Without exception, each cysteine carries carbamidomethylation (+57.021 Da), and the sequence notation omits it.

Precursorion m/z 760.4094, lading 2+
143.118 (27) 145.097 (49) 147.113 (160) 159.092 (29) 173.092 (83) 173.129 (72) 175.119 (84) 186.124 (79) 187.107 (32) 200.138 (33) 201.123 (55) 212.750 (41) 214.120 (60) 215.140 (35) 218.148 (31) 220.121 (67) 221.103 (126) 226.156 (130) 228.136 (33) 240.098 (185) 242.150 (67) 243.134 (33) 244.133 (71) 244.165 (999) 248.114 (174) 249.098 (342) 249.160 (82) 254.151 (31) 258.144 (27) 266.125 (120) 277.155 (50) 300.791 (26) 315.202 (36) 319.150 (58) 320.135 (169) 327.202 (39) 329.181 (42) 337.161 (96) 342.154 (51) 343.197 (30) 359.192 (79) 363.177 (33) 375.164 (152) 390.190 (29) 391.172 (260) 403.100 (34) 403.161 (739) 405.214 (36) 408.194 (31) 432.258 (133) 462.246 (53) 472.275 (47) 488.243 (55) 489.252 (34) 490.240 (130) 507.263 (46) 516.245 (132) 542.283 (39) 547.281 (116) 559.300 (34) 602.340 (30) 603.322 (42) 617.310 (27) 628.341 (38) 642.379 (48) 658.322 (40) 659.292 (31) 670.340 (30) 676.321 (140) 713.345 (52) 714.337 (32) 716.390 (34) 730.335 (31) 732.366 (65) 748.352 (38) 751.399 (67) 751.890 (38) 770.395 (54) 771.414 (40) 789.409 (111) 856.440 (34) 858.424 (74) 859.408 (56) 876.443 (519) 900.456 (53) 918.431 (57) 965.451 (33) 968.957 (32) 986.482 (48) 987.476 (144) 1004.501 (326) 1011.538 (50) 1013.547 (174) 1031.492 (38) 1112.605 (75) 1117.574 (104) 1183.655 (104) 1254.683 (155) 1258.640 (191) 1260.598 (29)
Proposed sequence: QHAAVLEEGILDPK
Certainty: very high
Modifications: none
Calculated mass: 1518.8042 Da
Error: +0.0 ppm
Intensity explained: 44%
Cleavages seen: 11 of 13
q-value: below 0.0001
Annotated peaks:
y1 147.113
int LE-CO 215.140
y2-H2O 226.156
int AAV 242.150
int LE 243.134
y2 244.165
b2-H2O 248.114
b2-NH3 249.098
b2 266.125
b3-H2O 319.150
b3-NH3 320.135
b3 337.161
y3 359.192
b4-H2O 390.190
b4-NH3 391.172
b4 408.194
y4 472.275
b5-H2O 489.252
b5-NH3 490.240
b5 507.263
b6-H2O 602.340
b6-NH3 603.322
y6 642.379
b7-NH3 732.366
prec-H2O 2+ 751.399
prec-NH3 2+ 751.890
y7 771.414
y8 900.456
b9-NH3 918.431
y9 1013.547
y10 1112.605
y11 1183.655
y12 1254.683
b12-H2O 1258.640

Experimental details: The material is from Rattus norvegicus. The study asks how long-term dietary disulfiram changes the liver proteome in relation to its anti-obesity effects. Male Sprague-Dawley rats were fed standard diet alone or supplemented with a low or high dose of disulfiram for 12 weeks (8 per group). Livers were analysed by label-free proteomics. Recorded for this sample: strain: Sprague-Dawley; material: liver; treatment: none (standard diet alone); dose: 0 mg/kg body weight; medium: standard diet; time: 12 weeks. Proteins were digested with trypsin. Mass spectrometer: Q Exactive. Fragmentation method: HCD.